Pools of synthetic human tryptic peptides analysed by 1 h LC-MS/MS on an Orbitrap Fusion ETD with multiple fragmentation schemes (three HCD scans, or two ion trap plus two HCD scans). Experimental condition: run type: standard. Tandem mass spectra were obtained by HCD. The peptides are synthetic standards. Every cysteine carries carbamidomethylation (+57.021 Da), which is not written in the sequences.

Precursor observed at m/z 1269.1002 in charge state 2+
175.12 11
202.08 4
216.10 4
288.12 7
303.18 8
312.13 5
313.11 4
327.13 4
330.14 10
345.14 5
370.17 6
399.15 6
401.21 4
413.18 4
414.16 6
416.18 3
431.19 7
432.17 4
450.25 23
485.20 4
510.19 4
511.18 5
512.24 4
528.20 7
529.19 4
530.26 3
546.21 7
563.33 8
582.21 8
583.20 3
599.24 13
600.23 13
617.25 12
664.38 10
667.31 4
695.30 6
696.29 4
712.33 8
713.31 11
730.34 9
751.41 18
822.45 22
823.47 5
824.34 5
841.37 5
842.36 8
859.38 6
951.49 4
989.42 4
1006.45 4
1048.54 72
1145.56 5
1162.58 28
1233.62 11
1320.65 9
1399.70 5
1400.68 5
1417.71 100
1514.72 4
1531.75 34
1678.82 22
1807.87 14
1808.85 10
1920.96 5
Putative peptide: NSQTDALEFNPSANPEASTIFQR (0.99)
PTMs: none; Formula: C108H165N31O40; Theoretical neutral mass: 2536.1830 Da; Explained intensity: 90%; Backbone bonds with an ion: 21 of 22; Precursor neutral mass: 2536.186 Da; Order not fixed by the main ion series: N1-S2
Peaks accounted for:
175.12  y1
202.08  b2
216.10  internal SQ
288.12  internal TDA
303.18  y2
312.13  b3-H2O
313.11  b3-NH3
327.13  internal QTD-H2O
330.14  b3
345.14  internal QTD
370.17  internal NPSA
401.21  internal TDAL
413.18  b4-H2O
414.16  b4-NH3
416.18  internal QTDA
431.19  b4
432.17  internal SQTD
450.25  y3
528.20  b5-H2O
529.19  b5-NH3
546.21  b5
563.33  y4
599.24  b6-H2O
600.23  b6-NH3
617.25  b6
664.38  y5
712.33  b7-H2O
713.31  b7-NH3
730.34  b7
751.41  y6
822.45  y7
841.37  b8-H2O
842.36  b8-NH3
859.38  b8
951.49  y8
989.42  b9-NH3
1006.45  b9
1048.54  y9
1145.56  y10-NH3
1162.58  y10
1233.62  y11
1320.65  y12
1399.70  y13-H2O
1400.68  y13-NH3
1417.71  y13
1514.72  y14-NH3
1531.75  y14
1678.82  y15
1807.87  y16
1920.96  y17